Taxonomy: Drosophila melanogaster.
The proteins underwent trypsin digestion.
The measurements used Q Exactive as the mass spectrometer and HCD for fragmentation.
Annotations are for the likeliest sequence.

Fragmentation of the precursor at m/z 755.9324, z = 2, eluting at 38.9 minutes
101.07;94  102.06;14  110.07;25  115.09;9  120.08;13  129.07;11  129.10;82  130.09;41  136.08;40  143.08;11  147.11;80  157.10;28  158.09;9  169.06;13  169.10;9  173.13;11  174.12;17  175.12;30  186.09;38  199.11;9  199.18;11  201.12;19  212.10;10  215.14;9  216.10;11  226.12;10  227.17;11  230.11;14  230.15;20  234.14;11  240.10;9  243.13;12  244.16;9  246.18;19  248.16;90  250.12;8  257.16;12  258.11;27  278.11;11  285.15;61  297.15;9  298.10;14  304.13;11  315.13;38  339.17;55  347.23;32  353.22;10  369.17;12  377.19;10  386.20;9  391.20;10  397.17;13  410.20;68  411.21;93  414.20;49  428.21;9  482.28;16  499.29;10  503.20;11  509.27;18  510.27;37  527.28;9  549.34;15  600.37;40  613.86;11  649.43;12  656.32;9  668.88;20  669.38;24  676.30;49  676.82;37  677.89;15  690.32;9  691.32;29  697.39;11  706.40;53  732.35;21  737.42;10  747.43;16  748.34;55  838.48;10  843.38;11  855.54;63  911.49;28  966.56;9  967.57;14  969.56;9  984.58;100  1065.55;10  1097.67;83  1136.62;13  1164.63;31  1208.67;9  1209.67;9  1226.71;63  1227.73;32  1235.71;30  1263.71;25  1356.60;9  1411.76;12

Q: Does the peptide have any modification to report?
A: The answer is no.

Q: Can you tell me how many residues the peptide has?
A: Length: 14 residues.

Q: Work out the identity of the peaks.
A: {"147.11": "y1 +K", "248.16": "y2 +T", "347.23": "y3 +V", "600.37": "y6 +PGV", "855.54": "y8 +VR", "984.58": "y9 +E", "1097.67": "y10 +I", "549.34": "y10(2+)", "1226.71": "y11 +E", "613.86": "y11(2+)", "677.89": "y12(2+) +Q", "706.40": "y13(2+) +G", "157.10": "b2 +VG", "285.15": "b3 +Q", "414.20": "b4 +E", "527.28": "b5 +I", "656.32": "b6 +E", "911.49": "b8 +VR", "1164.63": "b11 +PGV", "1263.71": "b12 +V", "130.09": "y1-NH3", "230.15": "y2-H2O", "668.88": "y12-H2O(2+)", "669.38": "y12-NH3(2+)", "697.39": "y13-H2O(2+)", "397.17": "b4-NH3", "509.27": "b5-H2O", "129.10": "a2", "257.16": "a3", "386.20": "a4", "499.29": "a5", "1235.71": "a12", "158.09": "int(GQ-CO)", "173.13": "int(VT-CO)", "186.09": "int(GQ)", "201.12": "int(VT)", "215.14": "int(EI-CO)", "230.11": "int(QE-CO)", "240.10": "int(QE-H2O)", "243.13": "int(EI)", "258.11": "int(QE)", "315.13": "int(GQE)", "353.22": "int(PGVV)", "428.21": "int(GQEI)", "101.07": "immonium Q", "102.06": "immonium E"}

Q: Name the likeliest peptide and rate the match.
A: VGQEIEVRPGVVTK - almost certain, 99%